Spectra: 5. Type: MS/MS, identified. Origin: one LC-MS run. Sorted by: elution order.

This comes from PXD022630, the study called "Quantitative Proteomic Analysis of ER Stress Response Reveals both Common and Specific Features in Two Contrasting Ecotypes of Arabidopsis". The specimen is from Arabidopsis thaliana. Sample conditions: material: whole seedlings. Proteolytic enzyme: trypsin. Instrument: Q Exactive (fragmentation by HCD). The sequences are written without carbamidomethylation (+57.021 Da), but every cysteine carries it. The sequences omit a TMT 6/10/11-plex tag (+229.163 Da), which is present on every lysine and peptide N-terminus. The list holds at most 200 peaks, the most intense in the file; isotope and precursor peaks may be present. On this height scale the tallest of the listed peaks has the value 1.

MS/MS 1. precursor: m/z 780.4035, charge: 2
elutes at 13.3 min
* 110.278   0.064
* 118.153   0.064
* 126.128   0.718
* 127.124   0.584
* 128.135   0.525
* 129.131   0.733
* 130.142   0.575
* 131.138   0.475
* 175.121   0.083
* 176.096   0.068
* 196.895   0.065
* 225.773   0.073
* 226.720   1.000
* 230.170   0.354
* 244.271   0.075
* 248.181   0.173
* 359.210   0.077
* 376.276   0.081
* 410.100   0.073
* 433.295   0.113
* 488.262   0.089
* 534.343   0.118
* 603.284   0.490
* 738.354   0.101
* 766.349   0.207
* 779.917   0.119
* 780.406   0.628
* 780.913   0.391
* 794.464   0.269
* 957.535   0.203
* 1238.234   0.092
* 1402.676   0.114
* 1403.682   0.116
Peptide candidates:
1. EEDYPYTGK, 0.90
Elemental formula: C65[13C]8H108N12[15N]2O23; Explained intensity: 76%; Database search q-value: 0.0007
Peaks accounted for:
tag reporter: 126.128
tag reporter: 127.124
tag reporter: 128.135
tag reporter: 129.131
tag reporter: 130.142
tag reporter: 131.138
intact tag: 230.170
b1: 359.210
y1: 376.276
y2: 433.295
b2: 488.262
y3: 534.343
b3: 603.284
a4: 738.354
b4: 766.349
precursor 2+: 780.406
precursor 2+ 13C: 780.913
y5: 794.464
y6: 957.535

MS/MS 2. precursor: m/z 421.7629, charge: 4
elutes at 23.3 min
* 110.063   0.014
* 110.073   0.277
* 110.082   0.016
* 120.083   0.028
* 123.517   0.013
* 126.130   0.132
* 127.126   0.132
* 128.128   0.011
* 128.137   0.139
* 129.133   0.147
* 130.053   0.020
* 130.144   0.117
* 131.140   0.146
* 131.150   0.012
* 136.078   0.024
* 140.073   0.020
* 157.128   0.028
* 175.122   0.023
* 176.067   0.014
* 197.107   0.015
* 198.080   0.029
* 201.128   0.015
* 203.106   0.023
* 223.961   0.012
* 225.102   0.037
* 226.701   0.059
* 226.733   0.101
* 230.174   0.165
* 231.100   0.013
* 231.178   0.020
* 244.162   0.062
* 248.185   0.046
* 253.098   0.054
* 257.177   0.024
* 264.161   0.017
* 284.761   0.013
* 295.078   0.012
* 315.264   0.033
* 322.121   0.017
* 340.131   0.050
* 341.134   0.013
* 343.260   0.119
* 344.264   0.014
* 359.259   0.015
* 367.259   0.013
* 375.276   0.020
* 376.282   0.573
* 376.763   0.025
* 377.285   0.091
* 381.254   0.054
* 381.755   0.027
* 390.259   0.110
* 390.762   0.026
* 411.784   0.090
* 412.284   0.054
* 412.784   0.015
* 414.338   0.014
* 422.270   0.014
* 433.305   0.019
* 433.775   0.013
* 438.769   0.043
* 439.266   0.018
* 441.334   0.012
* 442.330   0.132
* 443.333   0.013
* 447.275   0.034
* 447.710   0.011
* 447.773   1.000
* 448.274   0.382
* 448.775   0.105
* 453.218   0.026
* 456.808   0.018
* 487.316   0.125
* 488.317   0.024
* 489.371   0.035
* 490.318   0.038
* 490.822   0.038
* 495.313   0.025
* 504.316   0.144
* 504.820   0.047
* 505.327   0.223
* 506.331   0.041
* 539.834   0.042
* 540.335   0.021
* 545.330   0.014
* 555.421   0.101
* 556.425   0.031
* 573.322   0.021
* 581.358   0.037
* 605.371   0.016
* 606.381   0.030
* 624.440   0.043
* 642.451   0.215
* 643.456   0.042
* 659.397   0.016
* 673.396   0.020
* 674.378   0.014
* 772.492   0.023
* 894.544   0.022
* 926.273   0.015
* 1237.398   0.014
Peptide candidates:
1. LVLSHDLATEK, 0.99
Elemental formula: C70[13C]8H132N16[15N]2O22; Explained intensity: 84%; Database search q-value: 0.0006
Peaks accounted for:
immonium H: 110.073
tag reporter: 126.130
tag reporter: 127.126
tag reporter: 128.128
tag reporter: 128.137
tag reporter: 129.133
tag reporter: 130.144
tag reporter: 131.140
tag reporter: 131.150
int(SH-CO): 197.107
int(LS): 201.128
int(TE-CO): 203.106
int(SH): 225.102
intact tag: 230.174
int(TE): 231.100
intact tag 13C: 231.178
y2-H2O 2+: 244.162
int(HD): 253.098
a1: 315.264
int(SHD-H2O): 322.121
int(SHD): 340.131
int(SHD) 13C: 341.134
b1: 343.260
b1 13C: 344.264
y1-NH3: 359.259
y1: 376.282
y1 13C: 377.285
b5-H2O 2+: 381.254
b5-H2O 2+ 13C: 381.755
b5 2+: 390.259
b5 2+ 13C: 390.762
a2: 414.338
b6-H2O 2+: 438.769
b6-H2O 2+ 13C: 439.266
b2: 442.330
b2 13C: 443.333
b6 2+: 447.773
b6 2+ 13C: 448.274
b6 2+ 13C2: 448.775
int(LSHD): 453.218
y2-H2O: 487.316
y2-H2O 13C: 488.317
b7-H2O 2+: 495.313
b7 2+: 504.316
b7 2+ 13C: 504.820
y2: 505.327
y2 13C: 506.331
b8 2+: 539.834
b8 2+ 13C: 540.335
b3: 555.421
b3 13C: 556.425
b9-H2O 2+: 581.358
y3: 606.381
b4-H2O: 624.440
b4: 642.451
b4 13C: 643.456
y4-H2O: 659.397
y5-H2O: 772.492
b6: 894.544

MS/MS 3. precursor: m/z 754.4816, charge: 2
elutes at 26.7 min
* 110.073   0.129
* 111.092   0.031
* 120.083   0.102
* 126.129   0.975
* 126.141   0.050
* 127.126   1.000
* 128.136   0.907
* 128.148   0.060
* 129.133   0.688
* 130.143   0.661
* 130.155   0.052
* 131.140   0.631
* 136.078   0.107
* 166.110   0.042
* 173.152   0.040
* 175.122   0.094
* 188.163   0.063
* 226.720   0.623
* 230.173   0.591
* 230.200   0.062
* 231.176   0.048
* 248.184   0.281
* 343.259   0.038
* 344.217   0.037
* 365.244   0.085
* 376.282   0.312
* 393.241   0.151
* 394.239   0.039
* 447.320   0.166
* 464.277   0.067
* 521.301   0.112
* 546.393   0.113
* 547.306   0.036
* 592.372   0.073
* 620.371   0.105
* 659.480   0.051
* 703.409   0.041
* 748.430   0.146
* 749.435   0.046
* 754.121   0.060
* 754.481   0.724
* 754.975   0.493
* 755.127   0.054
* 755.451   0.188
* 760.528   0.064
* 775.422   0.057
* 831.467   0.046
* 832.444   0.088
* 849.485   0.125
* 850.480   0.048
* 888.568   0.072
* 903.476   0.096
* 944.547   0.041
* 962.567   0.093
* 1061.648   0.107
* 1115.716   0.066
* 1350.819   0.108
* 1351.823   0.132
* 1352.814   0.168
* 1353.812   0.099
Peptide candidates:
1. YAGVQTLVAK, 0.99
Elemental formula: C64[13C]8H120N14[15N]2O18; Explained intensity: 76%; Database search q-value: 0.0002
Peaks accounted for:
tag reporter: 126.129
tag reporter: 127.126
tag reporter: 128.136
tag reporter: 129.133
tag reporter: 130.143
tag reporter: 131.140
immonium Y: 136.078
intact tag: 230.173
intact tag 13C: 231.176
a1: 365.244
y1: 376.282
b1: 393.241
b1 13C: 394.239
y2: 447.320
b2: 464.277
b3: 521.301
y3: 546.393
a4: 592.372
b4: 620.371
y4: 659.480
b5: 748.430
b5 13C: 749.435
precursor 2+: 754.481
precursor 2+ 13C: 754.975
y5: 760.528
b6-H2O: 831.467
b6-NH3: 832.444
b6: 849.485
b6 13C: 850.480
b7-H2O: 944.547
b7: 962.567
b8: 1061.648
y9: 1115.716

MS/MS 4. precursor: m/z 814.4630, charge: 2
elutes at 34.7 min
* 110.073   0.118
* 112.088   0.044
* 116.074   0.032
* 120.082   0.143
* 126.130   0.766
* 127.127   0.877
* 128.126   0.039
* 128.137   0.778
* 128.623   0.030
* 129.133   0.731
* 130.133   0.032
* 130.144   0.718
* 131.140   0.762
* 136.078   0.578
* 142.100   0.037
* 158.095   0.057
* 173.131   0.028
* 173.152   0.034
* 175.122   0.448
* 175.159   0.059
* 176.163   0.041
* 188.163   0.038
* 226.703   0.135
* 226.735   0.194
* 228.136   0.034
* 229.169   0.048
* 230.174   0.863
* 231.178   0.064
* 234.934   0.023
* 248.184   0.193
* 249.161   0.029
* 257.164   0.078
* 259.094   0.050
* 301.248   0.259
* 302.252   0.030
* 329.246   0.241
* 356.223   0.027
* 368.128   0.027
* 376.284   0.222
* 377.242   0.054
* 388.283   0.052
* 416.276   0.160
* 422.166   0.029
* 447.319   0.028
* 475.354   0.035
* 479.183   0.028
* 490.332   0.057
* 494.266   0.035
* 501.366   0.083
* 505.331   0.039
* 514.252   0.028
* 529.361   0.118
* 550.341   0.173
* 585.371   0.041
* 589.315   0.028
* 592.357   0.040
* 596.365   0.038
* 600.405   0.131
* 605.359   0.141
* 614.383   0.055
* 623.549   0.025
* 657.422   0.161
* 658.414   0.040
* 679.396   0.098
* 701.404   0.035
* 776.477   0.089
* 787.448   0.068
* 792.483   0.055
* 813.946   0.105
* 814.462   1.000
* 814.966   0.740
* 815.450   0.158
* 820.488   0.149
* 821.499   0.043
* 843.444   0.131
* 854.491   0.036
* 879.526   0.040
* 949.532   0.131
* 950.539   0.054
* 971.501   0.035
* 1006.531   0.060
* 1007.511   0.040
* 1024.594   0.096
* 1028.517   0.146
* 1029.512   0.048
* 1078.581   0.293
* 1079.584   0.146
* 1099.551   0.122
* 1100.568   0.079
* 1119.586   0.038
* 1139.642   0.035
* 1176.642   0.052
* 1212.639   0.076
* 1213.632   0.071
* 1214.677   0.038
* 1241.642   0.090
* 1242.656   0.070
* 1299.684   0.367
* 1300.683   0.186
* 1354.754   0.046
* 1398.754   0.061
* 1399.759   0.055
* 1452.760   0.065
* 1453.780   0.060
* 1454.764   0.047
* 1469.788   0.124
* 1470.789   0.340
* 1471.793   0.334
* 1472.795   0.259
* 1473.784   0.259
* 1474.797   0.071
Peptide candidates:
1. VSLAGYEEYIVR, 0.99
Elemental formula: C72[13C]4H119N16[15N]O22; Explained intensity: 72%; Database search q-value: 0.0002
Peaks accounted for:
immonium R-NH3: 112.088
tag reporter: 126.130
tag reporter: 127.127
tag reporter: 128.126
tag reporter: 128.137
tag reporter: 129.133
tag reporter: 130.133
tag reporter: 130.144
tag reporter: 131.140
immonium Y: 136.078
y1-NH3: 158.095
y1: 175.122
intact tag: 230.174
intact tag 13C: 231.178
y2-NH3: 257.164
int(EE): 259.094
a1: 301.248
a1 13C: 302.252
b1: 329.246
a2: 388.283
b2: 416.276
int(YEE): 422.166
int(GYEE): 479.183
a3: 501.366
b3: 529.361
y4: 550.341
b4: 600.405
b5: 657.422
y5: 679.396
a6: 792.483
precursor 2+: 814.462
precursor 2+ 13C: 814.966
b6: 820.488
b6 13C: 821.499
b7: 949.532
b7 13C: 950.539
y7: 971.501
y8: 1028.517
y8 13C: 1029.512
b8: 1078.581
b8 13C: 1079.584
y9: 1099.551
y9 13C: 1100.568
y10: 1212.639
a9: 1213.632
b9: 1241.642
b9 13C: 1242.656
y11: 1299.684
y11 13C: 1300.683

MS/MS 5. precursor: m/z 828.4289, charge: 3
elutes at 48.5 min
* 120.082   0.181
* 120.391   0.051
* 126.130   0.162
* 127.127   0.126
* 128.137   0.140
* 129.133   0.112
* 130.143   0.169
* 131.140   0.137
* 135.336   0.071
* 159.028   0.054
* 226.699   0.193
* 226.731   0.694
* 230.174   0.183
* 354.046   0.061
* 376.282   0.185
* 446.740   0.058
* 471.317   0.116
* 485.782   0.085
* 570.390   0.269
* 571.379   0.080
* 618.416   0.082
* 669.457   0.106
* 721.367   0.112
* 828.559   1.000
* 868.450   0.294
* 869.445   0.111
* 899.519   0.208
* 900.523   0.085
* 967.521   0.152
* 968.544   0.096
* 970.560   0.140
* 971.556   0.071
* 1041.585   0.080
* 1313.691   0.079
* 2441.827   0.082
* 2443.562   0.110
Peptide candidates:
1. QLVVDDAAETNMVFSSLMGAR, 0.90
Elemental formula: C103[13C]4H176N27[15N]O35S2; Explained intensity: 50%; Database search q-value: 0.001
Peaks accounted for:
immonium F: 120.082
tag reporter: 126.130
tag reporter: 127.127
tag reporter: 128.137
tag reporter: 129.133
tag reporter: 130.143
tag reporter: 131.140
intact tag: 230.174
b2: 471.317
b3: 570.390
b4: 669.457
y7: 721.367
y8: 868.450
y8 13C: 869.445
b6: 899.519
b6 13C: 900.523
y9: 967.521
b7: 970.560
b7 13C: 971.556
b8: 1041.585